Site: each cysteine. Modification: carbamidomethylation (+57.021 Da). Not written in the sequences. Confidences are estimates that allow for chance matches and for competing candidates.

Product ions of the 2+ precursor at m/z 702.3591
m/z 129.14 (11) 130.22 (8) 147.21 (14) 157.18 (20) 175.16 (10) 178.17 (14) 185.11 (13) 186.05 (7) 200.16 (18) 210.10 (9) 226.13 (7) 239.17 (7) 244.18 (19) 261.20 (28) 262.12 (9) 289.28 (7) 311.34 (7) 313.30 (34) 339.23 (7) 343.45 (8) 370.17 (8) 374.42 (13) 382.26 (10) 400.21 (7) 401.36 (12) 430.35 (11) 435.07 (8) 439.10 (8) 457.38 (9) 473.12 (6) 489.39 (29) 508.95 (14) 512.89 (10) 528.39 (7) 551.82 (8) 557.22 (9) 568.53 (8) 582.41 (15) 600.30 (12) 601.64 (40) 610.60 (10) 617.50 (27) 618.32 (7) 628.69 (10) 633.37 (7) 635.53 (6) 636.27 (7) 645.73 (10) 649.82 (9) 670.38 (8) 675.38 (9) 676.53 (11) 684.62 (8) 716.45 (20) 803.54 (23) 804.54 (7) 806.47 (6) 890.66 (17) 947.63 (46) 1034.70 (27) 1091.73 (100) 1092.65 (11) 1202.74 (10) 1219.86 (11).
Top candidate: IAQGSGSSVQDINK 99%
Molecular formula: C57H98N18O23 | Precursor mass error: -1.1 ppm | Share of listed intensity explained: 62% | From protein: Signal recognition particle protein (ffh, Q9RTC9) | Measured neutral mass: 1402.704 Da | Residues whose order the peaks leave open: I1-A2
What each peak is: y1 = 147.21 | y2 = 261.20 | y3 = 374.42 | y4 = 489.39 | y5 = 617.50 | y6 = 716.45 | y7 = 803.54 | y8 = 890.66 | y9 = 947.63 | y10 = 1034.70 | y11 = 1091.73 | y12 = 1219.86 | y12(2+) = 610.60 | b2 = 185.11 | b3 = 313.30 | b4 = 370.17 | b5 = 457.38 | y1-H2O = 129.14 | y2-NH3 = 244.18 | y12-NH3 = 1202.74 | b8-H2O = 670.38 | a2 = 157.18 | b7 or y12-H2O(2+) = 601.64 | y5 isotope = 618.32 | y7 isotope = 804.54 | y11 isotope = 1092.65

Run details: The digesting enzyme was trypsin. Fragmentation | HCD. Low-resolution MS/MS; allow 0.5 m/z on fragment masses.